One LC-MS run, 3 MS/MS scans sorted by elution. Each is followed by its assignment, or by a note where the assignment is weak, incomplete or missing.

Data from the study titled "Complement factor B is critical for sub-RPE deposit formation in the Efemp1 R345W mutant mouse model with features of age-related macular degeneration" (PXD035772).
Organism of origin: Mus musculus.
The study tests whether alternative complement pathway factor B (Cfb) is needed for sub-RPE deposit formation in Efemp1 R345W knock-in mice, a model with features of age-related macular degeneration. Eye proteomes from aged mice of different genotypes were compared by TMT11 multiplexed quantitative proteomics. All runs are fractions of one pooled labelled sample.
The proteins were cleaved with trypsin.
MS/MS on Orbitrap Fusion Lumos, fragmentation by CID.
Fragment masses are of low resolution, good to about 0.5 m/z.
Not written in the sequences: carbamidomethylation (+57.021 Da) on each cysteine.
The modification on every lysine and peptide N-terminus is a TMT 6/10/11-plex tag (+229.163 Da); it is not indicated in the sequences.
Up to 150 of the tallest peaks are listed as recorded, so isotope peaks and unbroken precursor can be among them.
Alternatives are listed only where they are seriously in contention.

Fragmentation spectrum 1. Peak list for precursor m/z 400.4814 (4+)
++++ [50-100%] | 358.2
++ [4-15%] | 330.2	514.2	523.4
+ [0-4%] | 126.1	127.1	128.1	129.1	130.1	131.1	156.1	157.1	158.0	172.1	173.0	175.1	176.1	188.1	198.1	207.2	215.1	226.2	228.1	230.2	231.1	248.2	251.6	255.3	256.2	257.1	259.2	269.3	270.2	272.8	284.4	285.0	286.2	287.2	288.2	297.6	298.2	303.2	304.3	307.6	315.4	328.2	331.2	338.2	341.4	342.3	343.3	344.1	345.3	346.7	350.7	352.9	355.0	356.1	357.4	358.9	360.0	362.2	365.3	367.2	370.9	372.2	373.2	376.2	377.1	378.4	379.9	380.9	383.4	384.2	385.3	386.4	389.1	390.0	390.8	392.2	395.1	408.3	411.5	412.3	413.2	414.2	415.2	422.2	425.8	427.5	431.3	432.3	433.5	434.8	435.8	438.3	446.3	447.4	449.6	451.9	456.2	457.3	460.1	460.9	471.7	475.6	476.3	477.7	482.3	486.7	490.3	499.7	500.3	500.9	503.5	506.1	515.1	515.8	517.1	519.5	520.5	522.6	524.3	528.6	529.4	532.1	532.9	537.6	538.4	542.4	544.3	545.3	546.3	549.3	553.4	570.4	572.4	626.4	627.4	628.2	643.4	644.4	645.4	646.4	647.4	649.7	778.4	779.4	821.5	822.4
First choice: IGHGNLPHLQQR (80%)
Fragment ions: 175.1 y1 | 532.1 y9++ | 343.3 b1 | 269.3 b3++ | 528.6 b8++ | 330.2 y8-NH3+++

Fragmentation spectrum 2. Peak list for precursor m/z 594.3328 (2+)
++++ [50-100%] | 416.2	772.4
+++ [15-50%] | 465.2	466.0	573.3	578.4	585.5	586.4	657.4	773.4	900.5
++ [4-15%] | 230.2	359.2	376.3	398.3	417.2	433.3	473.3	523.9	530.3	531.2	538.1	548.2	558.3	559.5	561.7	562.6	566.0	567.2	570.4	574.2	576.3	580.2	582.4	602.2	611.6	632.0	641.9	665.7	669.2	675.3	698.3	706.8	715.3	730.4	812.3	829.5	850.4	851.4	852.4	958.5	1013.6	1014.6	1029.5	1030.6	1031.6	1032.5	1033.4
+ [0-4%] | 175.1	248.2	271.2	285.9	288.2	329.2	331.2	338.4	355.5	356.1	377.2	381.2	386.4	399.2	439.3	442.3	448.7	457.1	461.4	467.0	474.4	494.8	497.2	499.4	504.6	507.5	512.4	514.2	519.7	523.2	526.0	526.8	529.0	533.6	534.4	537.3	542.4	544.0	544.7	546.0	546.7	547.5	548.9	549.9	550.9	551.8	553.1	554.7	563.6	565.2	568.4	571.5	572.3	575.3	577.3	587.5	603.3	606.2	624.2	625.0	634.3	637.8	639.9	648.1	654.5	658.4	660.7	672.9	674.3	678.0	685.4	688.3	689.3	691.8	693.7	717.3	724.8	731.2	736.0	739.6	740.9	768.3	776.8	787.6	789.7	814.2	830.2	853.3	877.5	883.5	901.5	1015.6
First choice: ENIADQLR (99%)
Mass error: +0.1 ppm
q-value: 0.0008
Protein's organism: Mus musculus
Fragment ions: 175.1 y1 | 288.2 y2 | 416.2 y3 | 829.5 y7 | 359.2 b1 | 473.3 b2 | 586.4 b3 | 657.4 b4 | 772.4 b5 | 900.5 b6 | 1013.6 b7 | 398.3 y3-H2O | 331.2 a1 | 585.5 parent-H2O++ | 417.2 y3 isotope | 587.5 b3 isotope | 658.4 b4 isotope | 773.4 b5 isotope | 901.5 b6 isotope | 1014.6 b7 isotope

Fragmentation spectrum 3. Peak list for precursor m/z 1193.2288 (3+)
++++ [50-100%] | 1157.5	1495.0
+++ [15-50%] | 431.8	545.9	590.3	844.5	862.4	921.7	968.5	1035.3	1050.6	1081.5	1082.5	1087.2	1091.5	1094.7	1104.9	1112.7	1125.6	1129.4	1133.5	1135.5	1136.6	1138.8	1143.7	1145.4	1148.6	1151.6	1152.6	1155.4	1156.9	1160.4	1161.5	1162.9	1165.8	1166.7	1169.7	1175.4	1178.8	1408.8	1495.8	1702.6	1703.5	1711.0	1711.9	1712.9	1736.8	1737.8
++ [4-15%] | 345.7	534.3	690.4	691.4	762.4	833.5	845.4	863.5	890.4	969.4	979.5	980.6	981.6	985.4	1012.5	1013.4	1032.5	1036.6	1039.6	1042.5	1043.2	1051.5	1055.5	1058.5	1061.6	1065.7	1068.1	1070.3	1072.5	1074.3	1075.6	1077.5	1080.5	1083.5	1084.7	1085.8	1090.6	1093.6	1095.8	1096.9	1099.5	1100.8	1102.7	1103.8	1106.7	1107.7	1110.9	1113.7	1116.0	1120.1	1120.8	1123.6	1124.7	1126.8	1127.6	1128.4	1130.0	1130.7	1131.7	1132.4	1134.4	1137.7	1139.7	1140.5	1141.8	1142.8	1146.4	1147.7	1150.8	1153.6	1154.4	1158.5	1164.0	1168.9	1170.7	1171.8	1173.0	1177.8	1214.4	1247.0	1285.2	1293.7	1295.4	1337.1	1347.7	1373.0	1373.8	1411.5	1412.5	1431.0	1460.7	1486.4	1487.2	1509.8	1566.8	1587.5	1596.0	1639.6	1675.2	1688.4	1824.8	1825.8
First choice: ASSDTAAGCTPCTGGLPANIQLDIDGDRETER (99%)
Mass error: +0.6 ppm
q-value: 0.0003
Protein's organism: Mus musculus
Fragment ions: 534.3 y4 | 690.4 y5 | 862.4 y7 | 431.8 y7++ | 1090.6 y9 | 545.9 y9++ | 921.7 y16++ | 1085.8 y20++ | 1165.8 y21++ | 1214.4 y22++ | 1495.0 y28++ | 1596.0 y30++ | 1639.6 y31++ | 590.3 b4 | 762.4 b6 | 833.5 b7 | 890.4 b8 | 1050.6 b9 | 1151.6 b10 | 1509.8 b13 | 1566.8 b14 | 1736.8 b16 | 1130.7 b21++ | 1702.6 b31++ | 1032.5 b9-H2O | 1035.3 y19++ or y29+++ | 1408.8 y26++ or b12 | 863.5 y7 isotope | 1051.5 b9 isotope | 1152.6 b10 isotope | 1737.8 b16 isotope